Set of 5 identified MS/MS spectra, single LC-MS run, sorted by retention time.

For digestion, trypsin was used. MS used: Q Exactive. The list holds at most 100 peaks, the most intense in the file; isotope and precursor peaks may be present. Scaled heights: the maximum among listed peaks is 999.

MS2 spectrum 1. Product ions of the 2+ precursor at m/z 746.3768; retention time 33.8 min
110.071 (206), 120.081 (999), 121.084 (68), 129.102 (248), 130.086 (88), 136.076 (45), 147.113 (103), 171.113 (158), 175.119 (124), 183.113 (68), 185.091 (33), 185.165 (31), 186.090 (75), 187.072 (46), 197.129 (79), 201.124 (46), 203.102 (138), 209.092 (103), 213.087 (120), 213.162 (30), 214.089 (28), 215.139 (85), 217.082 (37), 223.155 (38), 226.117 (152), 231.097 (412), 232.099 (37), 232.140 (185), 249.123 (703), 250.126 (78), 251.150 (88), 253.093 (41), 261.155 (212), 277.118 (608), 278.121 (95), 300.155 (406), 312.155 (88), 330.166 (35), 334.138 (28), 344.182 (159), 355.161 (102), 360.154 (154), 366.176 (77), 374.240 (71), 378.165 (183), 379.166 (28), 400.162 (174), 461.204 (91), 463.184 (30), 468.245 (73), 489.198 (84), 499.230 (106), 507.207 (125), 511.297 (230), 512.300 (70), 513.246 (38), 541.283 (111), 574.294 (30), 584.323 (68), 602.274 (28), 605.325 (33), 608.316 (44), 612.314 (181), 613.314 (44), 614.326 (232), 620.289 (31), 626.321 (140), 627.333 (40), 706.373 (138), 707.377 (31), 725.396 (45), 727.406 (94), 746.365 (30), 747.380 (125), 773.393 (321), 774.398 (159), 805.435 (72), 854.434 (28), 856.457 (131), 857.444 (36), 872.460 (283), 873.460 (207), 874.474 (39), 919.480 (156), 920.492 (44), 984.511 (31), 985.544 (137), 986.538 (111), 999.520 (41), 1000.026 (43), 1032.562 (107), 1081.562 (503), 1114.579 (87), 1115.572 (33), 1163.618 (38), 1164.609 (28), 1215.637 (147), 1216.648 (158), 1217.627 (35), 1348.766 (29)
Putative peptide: FETEIVFDHINK
Confidence: almost certain, 99%
Modified residues: none
Molecular formula: C69H102N16O21
Bonds covered: 10 of 11
Neutral mass: 1490.739 Da
Peaks accounted for: y1 at 147.113; y2 at 261.155; y3 at 374.240; y4 at 511.297; y5 at 626.321; y6 at 773.393; y7 at 872.460; y8 at 985.544; y9 at 1114.579; y10 at 1215.637; y10++ at 608.316; b2 at 277.118; b3 at 378.165; b4 at 507.207; b5 at 620.289; y1-H2O at 129.102; y1-NH3 at 130.086; b3-H2O at 360.154; b4-H2O at 489.198; b5-H2O at 602.274; a2 at 249.123; internal ET-CO at 203.102; internal ET-H2O at 213.087; internal HI-CO at 223.155; internal ET at 231.097; internal HI at 251.150; internal DH at 253.093; internal TEI at 344.182; internal DHI at 366.176; internal FDH at 400.162; internal VFDH at 499.230; internal FDHI at 513.246; imm(H) at 110.071; imm(F) at 120.081; imm(F) isotope at 121.084; internal ET-H2O isotope at 214.089; internal ET isotope at 232.099; a2 isotope at 250.126; b2 isotope at 278.121; b3 isotope at 379.166; y4 isotope at 512.300; y6 isotope at 774.398; y7 isotope at 873.460; y10 isotope at 1216.648

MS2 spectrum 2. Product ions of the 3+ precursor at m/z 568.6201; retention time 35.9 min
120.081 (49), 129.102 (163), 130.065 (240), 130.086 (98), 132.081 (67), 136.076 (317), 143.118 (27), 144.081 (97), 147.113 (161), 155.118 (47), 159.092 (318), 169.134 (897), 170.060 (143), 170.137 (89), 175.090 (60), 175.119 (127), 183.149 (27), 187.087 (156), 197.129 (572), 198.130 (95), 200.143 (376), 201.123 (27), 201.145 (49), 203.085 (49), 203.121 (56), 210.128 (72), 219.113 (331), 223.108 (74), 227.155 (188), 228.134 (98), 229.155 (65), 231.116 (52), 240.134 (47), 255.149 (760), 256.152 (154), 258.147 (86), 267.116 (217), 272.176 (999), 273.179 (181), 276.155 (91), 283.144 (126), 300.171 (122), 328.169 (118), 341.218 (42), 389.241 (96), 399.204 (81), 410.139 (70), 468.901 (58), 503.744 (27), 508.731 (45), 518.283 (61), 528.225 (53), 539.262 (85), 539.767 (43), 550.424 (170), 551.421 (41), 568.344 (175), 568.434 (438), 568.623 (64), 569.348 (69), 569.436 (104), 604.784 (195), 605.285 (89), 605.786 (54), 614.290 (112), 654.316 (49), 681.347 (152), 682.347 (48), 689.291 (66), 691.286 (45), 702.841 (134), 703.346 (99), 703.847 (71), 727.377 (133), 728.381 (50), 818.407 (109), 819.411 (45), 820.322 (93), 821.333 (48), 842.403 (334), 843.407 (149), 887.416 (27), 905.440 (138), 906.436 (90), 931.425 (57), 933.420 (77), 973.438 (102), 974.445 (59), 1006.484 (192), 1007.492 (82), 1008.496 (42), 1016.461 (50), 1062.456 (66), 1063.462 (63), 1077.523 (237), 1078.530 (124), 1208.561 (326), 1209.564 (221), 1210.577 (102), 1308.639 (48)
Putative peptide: WLPVMATSHYELEK
Confidence: almost certain, 99%
Modified residues: none
Molecular formula: C79H118N18O22S
Bonds covered: 12 of 13
Neutral mass: 1702.838 Da
Peaks accounted for: y1 at 147.113; y2 at 276.155; y3 at 389.241; y4 at 518.283; y5 at 681.347; y6 at 818.407; y7 at 905.440; y8 at 1006.484; y8++ at 503.744; y9 at 1077.523; y9++ at 539.262; y10 at 1208.561; y10++ at 604.784; y11++ at 654.316; y12++ at 702.841; y12+++ at 468.901; b2 at 300.171; y1-H2O at 129.102; y1-NH3 at 130.086; y2-H2O at 258.147; y7-H2O at 887.416; a2 at 272.176; precursor+++ at 568.623; internal PVM at 328.169; internal PVMA at 399.204; imm(Y) at 136.076; imm(W) at 159.092; a2 isotope at 273.179; y9++ isotope at 539.767; y10++ isotope at 605.285; y10++ 2nd isotope at 605.786; y5 isotope at 682.347; y12++ isotope at 703.346; y12++ 2nd isotope at 703.847; y6 isotope at 819.411; y7 isotope at 906.436; y8 isotope at 1007.492; y8 2nd isotope at 1008.496; y9 isotope at 1078.530; y10 isotope at 1209.564; y10 2nd isotope at 1210.577
Apparently also in the isolation window: YMDLYFER, charge 2, m/z 568.76; its peaks: y1 at 175.119; b3 at 410.139; y4 at 614.290; y5 at 727.377; y6 at 842.403; y7 at 973.438

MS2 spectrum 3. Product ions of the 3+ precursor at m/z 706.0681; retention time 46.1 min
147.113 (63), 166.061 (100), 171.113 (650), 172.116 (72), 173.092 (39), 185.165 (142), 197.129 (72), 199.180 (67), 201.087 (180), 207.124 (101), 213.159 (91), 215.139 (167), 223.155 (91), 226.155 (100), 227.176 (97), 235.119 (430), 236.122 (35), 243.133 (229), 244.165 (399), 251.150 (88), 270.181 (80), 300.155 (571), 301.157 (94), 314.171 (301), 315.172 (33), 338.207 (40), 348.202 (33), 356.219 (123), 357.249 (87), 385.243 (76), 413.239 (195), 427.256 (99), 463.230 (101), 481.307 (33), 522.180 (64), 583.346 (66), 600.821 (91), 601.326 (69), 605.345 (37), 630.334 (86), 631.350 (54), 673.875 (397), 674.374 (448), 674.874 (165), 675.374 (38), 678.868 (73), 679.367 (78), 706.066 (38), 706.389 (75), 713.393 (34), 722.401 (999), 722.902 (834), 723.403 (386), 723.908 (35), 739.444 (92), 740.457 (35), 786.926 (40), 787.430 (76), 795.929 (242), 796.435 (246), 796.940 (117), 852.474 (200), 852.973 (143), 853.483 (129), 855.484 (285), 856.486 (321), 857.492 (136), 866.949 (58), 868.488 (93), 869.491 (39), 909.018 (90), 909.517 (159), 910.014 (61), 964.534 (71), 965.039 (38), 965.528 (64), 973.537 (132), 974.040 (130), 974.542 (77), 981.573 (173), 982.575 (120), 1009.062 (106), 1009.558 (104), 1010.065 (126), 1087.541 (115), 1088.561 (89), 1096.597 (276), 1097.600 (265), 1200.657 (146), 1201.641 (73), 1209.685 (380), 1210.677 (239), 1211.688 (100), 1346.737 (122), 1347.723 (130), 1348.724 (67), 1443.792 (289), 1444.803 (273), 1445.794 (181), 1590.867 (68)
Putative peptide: VAELLFPHLDIERPELPK
Confidence: almost certain, 99%
Modified residues: none
Molecular formula: C99H158N24O27
Bonds covered: 16 of 17
Neutral mass: 2115.182 Da
Peaks accounted for: y1 at 147.113; y2 at 244.165; y3 at 357.249; y5 at 583.346; y6 at 739.444; y7 at 868.488; y8 at 981.573; y9 at 1096.597; y10 at 1209.685; y10++ at 605.345; y11 at 1346.737; y11++ at 673.875; y12 at 1443.792; y12++ at 722.401; y13 at 1590.867; y13++ at 795.929; y14++ at 852.474; y15++ at 909.018; y16++ at 973.537; y17++ at 1009.062; b2 at 171.113; b3 at 300.155; b4 at 413.239; y2-H2O at 226.155; y12-H2O++ at 713.393; y13-H2O++ at 786.926; a4 at 385.243; precursor+++ at 706.066; internal AE-CO at 173.092; internal LL-CO at 199.180; internal AE at 201.087; internal PH-CO at 207.124; internal EL-CO at 215.139; internal HL-CO at 223.155; internal LL at 227.176; internal PH at 235.119; internal EL at 243.133; internal HL at 251.150; internal AEL at 314.171; internal ELL-H2O at 338.207; internal PHL at 348.202; internal ELL at 356.219; internal AELL at 427.256; internal PHLD at 463.230; b2 isotope at 172.116; internal PH isotope at 236.122; b3 isotope at 301.157; internal AEL isotope at 315.172; y11++ isotope at 674.374; y11++ 2nd isotope at 674.874; y11++ 3rd isotope at 675.374; y12++ isotope at 722.902; y12++ 2nd isotope at 723.403; y12++ 3rd isotope at 723.908; y13++ isotope at 796.435; y13++ 2nd isotope at 796.940; y14++ isotope at 852.973; y7 isotope at 869.491; y15++ isotope at 909.517; y15++ 2nd isotope at 910.014; y16++ isotope at 974.040; y16++ 2nd isotope at 974.542; y8 isotope at 982.575; y17++ isotope at 1009.558; y17++ 2nd isotope at 1010.065; y9 isotope at 1097.600; y12 isotope at 1444.803

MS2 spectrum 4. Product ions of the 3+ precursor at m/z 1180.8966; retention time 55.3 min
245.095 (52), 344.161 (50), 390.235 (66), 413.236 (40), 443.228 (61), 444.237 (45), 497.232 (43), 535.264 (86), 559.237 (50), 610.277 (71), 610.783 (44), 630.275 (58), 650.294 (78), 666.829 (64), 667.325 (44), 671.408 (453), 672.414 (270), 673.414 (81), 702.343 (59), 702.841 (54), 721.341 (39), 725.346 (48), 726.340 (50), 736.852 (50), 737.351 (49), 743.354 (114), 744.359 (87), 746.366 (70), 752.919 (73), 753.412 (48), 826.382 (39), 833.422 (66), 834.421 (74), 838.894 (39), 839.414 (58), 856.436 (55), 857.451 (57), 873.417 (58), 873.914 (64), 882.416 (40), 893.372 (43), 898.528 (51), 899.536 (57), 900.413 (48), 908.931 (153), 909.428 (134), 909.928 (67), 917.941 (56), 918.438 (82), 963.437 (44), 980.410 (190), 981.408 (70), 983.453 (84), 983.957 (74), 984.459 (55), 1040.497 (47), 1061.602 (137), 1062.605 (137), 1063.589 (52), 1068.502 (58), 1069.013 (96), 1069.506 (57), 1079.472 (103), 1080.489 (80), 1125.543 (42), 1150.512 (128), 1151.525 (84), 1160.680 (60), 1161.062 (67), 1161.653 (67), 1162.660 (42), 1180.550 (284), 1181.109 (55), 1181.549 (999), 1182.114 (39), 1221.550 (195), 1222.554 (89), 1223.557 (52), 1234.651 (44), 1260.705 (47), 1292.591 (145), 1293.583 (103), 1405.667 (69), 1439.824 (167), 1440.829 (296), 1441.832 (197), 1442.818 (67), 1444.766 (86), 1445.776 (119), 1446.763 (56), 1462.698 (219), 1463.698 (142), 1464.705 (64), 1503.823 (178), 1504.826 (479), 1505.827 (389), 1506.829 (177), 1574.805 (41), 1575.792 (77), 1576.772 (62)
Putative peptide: AAFEHAQAHQQLASWSAMLGLAAAVSQDDTMQR
Confidence: almost certain, 99%
Modified residues: none
Molecular formula: C151H234N46O49S2
Bonds covered: 19 of 32
Neutral mass: 3539.668 Da
Peaks accounted for: y4 at 535.264; y5 at 650.294; y7 at 893.372; y8 at 980.410; y9 at 1079.472; y10 at 1150.512; y11 at 1221.550; y12 at 1292.591; y13 at 1405.667; y14 at 1462.698; y15 at 1575.792; b8 at 826.382; b9 at 963.437; b11++ at 610.277; b12++ at 666.829; b13++ at 702.343; b15++ at 838.894; b16++ at 882.416; b17++ at 917.941; b18++ at 983.453; b20++ at 1068.502; b14-H2O++ at 736.852; b16-H2O++ at 873.417; b17-H2O++ at 908.931; b11++ isotope at 610.783; b12++ isotope at 667.325; b13++ isotope at 702.841; b14-H2O++ isotope at 737.351; b16-H2O++ isotope at 873.914; b17-H2O++ isotope at 909.428; b17-H2O++ 2nd isotope at 909.928; b17++ isotope at 918.438; y8 isotope at 981.408; b18++ isotope at 983.957; b18++ 2nd isotope at 984.459; y10 isotope at 1151.525; y11 isotope at 1222.554; y11 2nd isotope at 1223.557; y12 isotope at 1293.583; y14 isotope at 1463.698; y14 2nd isotope at 1464.705
Apparently also in the isolation window: AIIDSADGLPM(ox)VVYNIPALSGVK, charge 2, m/z 1180.13; its peaks: y4 at 390.235; b4 at 413.236; y7 at 671.408; b8 at 743.354; b9 at 856.436; y9 at 898.528; y10 at 1061.602; y14 at 1503.823

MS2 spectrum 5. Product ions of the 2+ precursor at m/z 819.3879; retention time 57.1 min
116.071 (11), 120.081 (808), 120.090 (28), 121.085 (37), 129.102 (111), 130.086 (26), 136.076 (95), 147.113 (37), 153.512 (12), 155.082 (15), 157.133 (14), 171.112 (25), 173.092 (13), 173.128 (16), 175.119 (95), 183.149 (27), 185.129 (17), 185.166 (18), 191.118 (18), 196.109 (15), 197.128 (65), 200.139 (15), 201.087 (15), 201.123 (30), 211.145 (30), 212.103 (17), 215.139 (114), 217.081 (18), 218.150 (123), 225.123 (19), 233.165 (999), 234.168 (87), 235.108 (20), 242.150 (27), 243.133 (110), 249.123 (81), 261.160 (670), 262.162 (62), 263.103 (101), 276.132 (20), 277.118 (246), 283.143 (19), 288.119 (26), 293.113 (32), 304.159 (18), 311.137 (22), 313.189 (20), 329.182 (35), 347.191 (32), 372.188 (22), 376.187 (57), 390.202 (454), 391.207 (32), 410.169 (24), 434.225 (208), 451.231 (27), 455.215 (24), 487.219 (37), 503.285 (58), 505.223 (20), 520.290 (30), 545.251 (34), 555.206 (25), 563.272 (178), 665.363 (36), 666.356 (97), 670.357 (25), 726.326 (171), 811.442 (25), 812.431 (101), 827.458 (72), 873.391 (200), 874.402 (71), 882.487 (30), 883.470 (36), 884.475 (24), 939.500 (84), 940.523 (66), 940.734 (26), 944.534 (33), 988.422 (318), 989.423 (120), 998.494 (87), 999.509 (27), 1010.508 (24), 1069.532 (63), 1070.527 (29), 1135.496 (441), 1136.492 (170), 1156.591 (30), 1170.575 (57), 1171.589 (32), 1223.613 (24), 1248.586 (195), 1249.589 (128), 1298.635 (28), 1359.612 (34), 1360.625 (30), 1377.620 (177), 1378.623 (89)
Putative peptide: LFELFDFYESEAK
Confidence: almost certain, 99%
Modified residues: none
Molecular formula: C79H108N14O24
Bonds covered: 11 of 12
Neutral mass: 1636.761 Da
Peaks accounted for: y1 at 147.113; y2 at 218.150; y3 at 347.191; y4 at 434.225; y5 at 563.272; y6 at 726.326; y7 at 873.391; y8 at 988.422; y9 at 1135.496; y10 at 1248.586; y11 at 1377.620; b2 at 261.160; b3 at 390.202; b4 at 503.285; y1-H2O at 129.102; y1-NH3 at 130.086; y2-H2O at 200.139; y2-NH3 at 201.123; y3-H2O at 329.182; y5-H2O at 545.251; y11-H2O at 1359.612; b3-H2O at 372.188; a2 at 233.165; internal EA-CO at 173.092; internal EA at 201.087; internal EL-CO at 215.139; internal ES at 217.081; internal EL-H2O at 225.123; internal FD-CO at 235.108; internal EL at 243.133; internal FE-CO at 249.123; internal FD at 263.103; internal FE at 277.118; internal FY-CO at 283.143; internal SEA at 288.119; internal YE at 293.113; internal FY at 311.137; internal LFD at 376.187; internal FDF at 410.169; internal DFYE at 555.206; imm(F) at 120.081; imm(Y) at 136.076; imm(F) isotope at 121.085; a2 isotope at 234.168; b2 isotope at 262.162; b3 isotope at 391.207; y7 isotope at 874.402; y8 isotope at 989.423; y9 isotope at 1136.492; y10 isotope at 1249.589; y11-H2O isotope at 1360.625; y11 isotope at 1378.623